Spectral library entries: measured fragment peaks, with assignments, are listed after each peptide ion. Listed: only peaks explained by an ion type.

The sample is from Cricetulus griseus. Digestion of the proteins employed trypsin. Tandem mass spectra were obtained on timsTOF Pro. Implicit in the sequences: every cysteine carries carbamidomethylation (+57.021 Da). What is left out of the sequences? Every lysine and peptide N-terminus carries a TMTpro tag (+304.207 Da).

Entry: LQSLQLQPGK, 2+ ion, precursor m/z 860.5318
1720.059 (100.0)(prec) 605.391 (14.0)(y3) 1115.672 (6.8)(b7) 987.614 (4.5)(b6) 874.527 (3.8)(b5) 846.533 (3.1)(y5)
733.447 (3.1)(y4) 746.470 (2.9)(b4) 546.355 (2.2)(b2) 418.296 (1.9)(b1) 852.023 (1.9)(prec-NH3(2+)) 633.386 (1.7)(b3)
716.424 (1.4)(y4-NH3) 957.571 (1.0)(y6-NH3)
ID confidence: confident

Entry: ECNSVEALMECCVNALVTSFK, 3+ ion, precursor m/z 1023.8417
2071.886 (100.0)(b15) 786.467 (54.7)(y4) 885.535 (35.3)(y5) 1094.511 (35.0)(b7) 1207.600 (30.0)(b8) 685.416 (21.3)(y3)
598.386 (20.4)(y2) 1338.633 (18.9)(b9) 1467.678 (16.4)(b10) 998.616 (16.3)(y6) 894.432 (15.6)(b5) 451.318 (10.4)(y1)
1069.655 (7.8)(y7) 2053.873 (6.5)(b15-H2O) 120.081 (6.3)(immonium F) 1076.502 (6.0)(b7-H2O) 1183.692 (4.9)(y8) 2167.971 (3.1)(b16-NH3)
777.345 (2.7)(b4-H2O) 768.460 (2.7)(y4-H2O) 708.327 (2.5)(b3)
ID confidence: confident